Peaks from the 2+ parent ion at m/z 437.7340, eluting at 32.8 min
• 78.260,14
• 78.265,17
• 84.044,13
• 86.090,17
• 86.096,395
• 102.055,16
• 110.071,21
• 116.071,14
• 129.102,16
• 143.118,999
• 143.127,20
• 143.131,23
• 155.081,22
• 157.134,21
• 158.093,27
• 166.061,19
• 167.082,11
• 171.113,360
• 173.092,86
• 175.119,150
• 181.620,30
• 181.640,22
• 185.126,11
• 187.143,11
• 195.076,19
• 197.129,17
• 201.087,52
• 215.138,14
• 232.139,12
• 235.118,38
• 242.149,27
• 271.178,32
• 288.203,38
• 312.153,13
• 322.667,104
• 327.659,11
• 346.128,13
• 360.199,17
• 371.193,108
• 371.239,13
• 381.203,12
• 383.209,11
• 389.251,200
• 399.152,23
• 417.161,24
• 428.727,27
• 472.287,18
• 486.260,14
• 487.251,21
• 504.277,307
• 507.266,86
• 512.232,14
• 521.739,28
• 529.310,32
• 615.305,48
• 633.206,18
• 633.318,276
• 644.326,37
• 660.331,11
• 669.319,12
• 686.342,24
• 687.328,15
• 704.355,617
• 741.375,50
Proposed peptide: GLAEDTLR
Est. probability: 0.99
Formula: C36H63N11O14
Theoretical neutral mass: 873.4556 Da
Share of listed intensity explained: 82%
Bonds covered: 6 of 7
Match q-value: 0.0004
Measured neutral mass: 873.453 Da
Specificity: one end was not made by the enzyme
Residues the ladder does not order: G1-L2
Fragment matches:
- 84.044: Imm-E-18
- 86.096: Imm-L/I
- 102.055: Imm-E
- 143.118: a2
- 157.134: internal LA-28
- 158.093: y1-17
- 171.113: b2
- 173.092: internal AE-28
- 175.119: y1
- 185.126: internal LA
- 187.143: internal TL-28
- 197.129: internal TL-18
- 201.087: internal AE
- 215.138: internal TL
- 242.149: b3
- 271.178: y2-17
- 288.203: y2
- 371.193: b4
- 371.239: y3-18
- 389.251: y3
- 417.161: internal AEDT
- 428.727: parent-18^2+
- 487.251: y4-17
- 504.277: y4
- 615.305: y5-18
- 633.318: y5
- 686.342: y6-18
- 687.328: y6-17
- 704.355: y6

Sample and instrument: Sample from Arabidopsis thaliana. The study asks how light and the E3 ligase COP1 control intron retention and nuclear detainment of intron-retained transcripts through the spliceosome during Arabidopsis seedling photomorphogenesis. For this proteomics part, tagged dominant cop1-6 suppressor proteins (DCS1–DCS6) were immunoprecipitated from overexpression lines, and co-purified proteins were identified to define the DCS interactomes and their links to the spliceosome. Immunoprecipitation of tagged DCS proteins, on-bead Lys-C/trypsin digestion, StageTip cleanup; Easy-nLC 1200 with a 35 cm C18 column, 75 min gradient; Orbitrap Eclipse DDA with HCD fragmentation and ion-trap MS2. The digesting enzyme was trypsin. Fragmentation was done with HCD.